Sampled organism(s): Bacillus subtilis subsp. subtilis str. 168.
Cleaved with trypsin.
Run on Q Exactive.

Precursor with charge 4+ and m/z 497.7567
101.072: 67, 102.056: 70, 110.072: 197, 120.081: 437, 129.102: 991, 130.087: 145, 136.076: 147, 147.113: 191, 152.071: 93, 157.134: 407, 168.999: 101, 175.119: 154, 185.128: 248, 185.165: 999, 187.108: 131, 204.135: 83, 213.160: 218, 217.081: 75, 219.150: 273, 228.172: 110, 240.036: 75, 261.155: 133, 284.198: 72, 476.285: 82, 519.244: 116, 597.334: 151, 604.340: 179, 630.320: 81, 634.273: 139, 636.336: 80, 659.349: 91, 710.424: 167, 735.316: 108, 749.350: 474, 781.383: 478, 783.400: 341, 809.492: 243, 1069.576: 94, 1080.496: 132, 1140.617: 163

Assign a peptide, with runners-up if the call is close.
1. VKLTQAFHGSAITDEENK [confident, 99%]

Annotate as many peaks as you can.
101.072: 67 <imm Q>, 102.056: 70 <imm E>, 110.072: 197 <imm H>, 120.081: 437 <imm F>, 129.102: 991 <y1-H2O>, 130.087: 145 <y1-NH3>, 136.076: 147 <?>, 147.113: 191 <y1>, 152.071: 93 <?>, 157.134: 407 <?>, 168.999: 101 <?>, 175.119: 154 <?>, 185.128: 248 <?>, 185.165: 999 <?>, 187.108: 131 <?>, 204.135: 83 <?>, 213.160: 218 <?>, 217.081: 75 <?>, 219.150: 273 <?>, 228.172: 110 <b2>, 240.036: 75 <?>, 261.155: 133 <y2>, 284.198: 72 <?>, 476.285: 82 <?>, 519.244: 116 <y4>, 597.334: 151 <?>, 604.340: 179 <?>, 630.320: 81 <y17+++>, 634.273: 139 <y5>, 636.336: 80 <?>, 659.349: 91 <?>, 710.424: 167 <?>, 735.316: 108 <y6>, 749.350: 474 <?>, 781.383: 478 <?>, 783.400: 341 <?>, 809.492: 243 <?>, 1069.576: 94 <b10>, 1080.496: 132 <?>, 1140.617: 163 <b11>

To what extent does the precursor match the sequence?
Using the theoretical m/z of 497.7575, one obtains an error of -1.7 ppm.